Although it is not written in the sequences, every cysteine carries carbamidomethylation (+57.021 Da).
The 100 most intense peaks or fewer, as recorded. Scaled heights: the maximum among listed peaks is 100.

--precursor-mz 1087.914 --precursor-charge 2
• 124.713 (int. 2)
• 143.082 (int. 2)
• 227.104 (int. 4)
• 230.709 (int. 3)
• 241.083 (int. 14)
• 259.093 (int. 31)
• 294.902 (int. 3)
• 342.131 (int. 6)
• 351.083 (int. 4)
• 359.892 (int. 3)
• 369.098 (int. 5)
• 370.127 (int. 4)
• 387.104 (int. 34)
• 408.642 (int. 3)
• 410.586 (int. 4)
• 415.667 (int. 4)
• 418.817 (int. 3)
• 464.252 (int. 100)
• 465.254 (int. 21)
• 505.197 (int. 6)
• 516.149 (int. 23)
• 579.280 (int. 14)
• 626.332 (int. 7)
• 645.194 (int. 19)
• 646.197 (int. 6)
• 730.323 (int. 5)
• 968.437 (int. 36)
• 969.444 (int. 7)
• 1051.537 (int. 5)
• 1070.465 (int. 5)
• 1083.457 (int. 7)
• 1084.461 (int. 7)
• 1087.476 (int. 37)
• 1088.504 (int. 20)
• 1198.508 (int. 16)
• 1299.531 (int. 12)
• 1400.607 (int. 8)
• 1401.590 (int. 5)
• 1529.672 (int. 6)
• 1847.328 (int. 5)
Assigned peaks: 227.104 [internal PE], 241.083 [b(2)-H2O], 259.093 [b(2)], 342.131 [internal DPE], 370.127 [b(3)-H2O], 464.252 [y(4)], 465.254 [y(4) 13C], 505.197 [internal DPEY], 579.280 [y(5)], 968.437 [y(8)], 969.444 [y(8) 13C], 1083.457 [y(9)], 1084.461 [y(9) 13C], 1198.508 [y(10)], 1299.531 [y(11)], 1400.607 [y(12)]
Assignment: EEEEEETTDDPEYDPGYK, probable
Modified residues: none
Molecular formula: C91H127N19O43
Calculated monoisotopic mass: 2173.8335 Da
Share of listed intensity explained: 58%
Residues whose order the peaks leave open: P11-Y13, P15-K18

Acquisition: The sample was obtained from Homo sapiens. Fragmentation type: HCD.